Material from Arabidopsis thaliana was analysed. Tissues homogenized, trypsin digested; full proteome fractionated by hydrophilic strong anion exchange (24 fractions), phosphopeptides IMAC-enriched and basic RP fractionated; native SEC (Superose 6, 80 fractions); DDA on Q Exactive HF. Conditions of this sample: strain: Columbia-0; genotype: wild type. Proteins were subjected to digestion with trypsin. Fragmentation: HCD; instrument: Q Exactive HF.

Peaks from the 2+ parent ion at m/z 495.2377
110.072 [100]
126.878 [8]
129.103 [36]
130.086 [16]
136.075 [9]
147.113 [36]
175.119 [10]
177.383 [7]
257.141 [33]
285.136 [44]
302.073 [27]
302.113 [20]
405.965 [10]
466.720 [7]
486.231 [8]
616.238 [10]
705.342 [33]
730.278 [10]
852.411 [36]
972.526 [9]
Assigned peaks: {"110.072": "Imm-H", "285.136": "b2", "852.411": "y7", "147.113": "y1", "129.103": "y1-18", "257.141": "a2", "705.342": "y6", "130.086": "y1-17", "616.238": "b5", "730.278": "b6", "486.231": "prec-18^2"}
Best hit: HFSEDNLK
How sure: 99%
Molecular formula: C43H64N12O15
Theoretical neutral mass: 988.4614 Da
Precursor error: -0.6 ppm
Backbone bonds with an ion: 5 of 7
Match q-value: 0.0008